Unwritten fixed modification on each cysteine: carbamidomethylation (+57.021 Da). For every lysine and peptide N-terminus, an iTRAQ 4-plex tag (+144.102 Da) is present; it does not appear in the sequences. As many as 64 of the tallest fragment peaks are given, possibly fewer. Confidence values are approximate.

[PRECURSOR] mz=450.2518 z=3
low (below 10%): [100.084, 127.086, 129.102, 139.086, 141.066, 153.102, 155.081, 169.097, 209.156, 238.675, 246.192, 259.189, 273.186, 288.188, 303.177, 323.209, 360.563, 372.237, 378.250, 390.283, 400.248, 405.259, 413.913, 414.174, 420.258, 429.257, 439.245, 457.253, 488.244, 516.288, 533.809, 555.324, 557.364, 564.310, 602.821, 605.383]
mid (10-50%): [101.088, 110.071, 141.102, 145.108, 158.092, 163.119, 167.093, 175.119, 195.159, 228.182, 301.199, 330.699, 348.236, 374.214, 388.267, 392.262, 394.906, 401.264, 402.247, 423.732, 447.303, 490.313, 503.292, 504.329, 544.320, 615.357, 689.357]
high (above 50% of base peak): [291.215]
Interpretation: KQDADSLQR, 0.99
Mods: only the fixed ones | Elemental formula: C50[13C]6H97N17[15N]2O19 | Precursor mass error: -1.1 ppm | Share of listed intensity explained: 23% | Bond coverage: 6 of 8 | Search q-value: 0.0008 | Source protein: Farnesyl pyrophosphate synthase (FDPS, P14324) | Measured neutral mass: 1347.734 Da | Order taken from the database: A4-D5, S6-L7
Peak annotations: y1 = 175.119; y2 = 303.177; y4 = 503.292; y6 = 689.357; b1++ = 209.156; b2++ = 273.186; b3++ = 330.699; b5++ = 423.732; y1-NH3 = 158.092; whole tag = 145.108

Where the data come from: This sample is of Homo sapiens origin. Pooled tissue disrupted in liquid nitrogen, lysed in 0.5% SDS/100 mM TEAB, BCA assay; serum pooled and depleted with MARS-14 column; iTRAQ labelling; LC-MS/MS on LTQ Orbitrap. Sample conditions: material: brain vessel tissue; groups in itraq mix: control and three intracranial aneurysm subgroups (pooled). Enzymatic digestion was performed using trypsin. The fragmentation method was HCD, and the measurements were made on LTQ Orbitrap.